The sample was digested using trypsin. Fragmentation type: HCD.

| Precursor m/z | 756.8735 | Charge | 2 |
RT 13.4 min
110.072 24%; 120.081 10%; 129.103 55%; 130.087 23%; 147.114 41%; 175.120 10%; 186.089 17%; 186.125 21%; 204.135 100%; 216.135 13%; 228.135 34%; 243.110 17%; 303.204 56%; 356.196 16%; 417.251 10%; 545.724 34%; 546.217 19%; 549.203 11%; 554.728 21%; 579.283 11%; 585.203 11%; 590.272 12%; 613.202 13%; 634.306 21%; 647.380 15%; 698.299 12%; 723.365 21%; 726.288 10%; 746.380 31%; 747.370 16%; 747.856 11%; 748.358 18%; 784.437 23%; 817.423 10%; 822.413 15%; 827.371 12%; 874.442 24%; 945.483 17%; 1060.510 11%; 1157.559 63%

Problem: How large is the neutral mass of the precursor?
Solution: Neutral mass = 2 × (m/z − 1.00728) = 1511.732 Da.

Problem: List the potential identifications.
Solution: INQPDAGAGGSQAAQK (0.99)

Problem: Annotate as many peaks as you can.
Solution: y1-18 (129.103), y1-17 (130.087), y1 (147.114), internal GAG (186.089), b2 (228.135), internal GAGG (243.110), b3 (356.196), y4 (417.251), y13(2+) (579.283), y14-18(2+) (634.306), y8 (746.380), parent-17(2+) (748.358), y9 (817.423), y10 (874.442), y11 (945.483), y12 (1060.510), y13 (1157.559)

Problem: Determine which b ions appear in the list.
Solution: b2 and b3.

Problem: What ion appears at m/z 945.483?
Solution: The ion y11 gives the peak at m/z 945.483; it corresponds to the last 11 residues (AGAGGSQAAQK), charge 1+.

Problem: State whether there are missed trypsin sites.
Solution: Count: 0.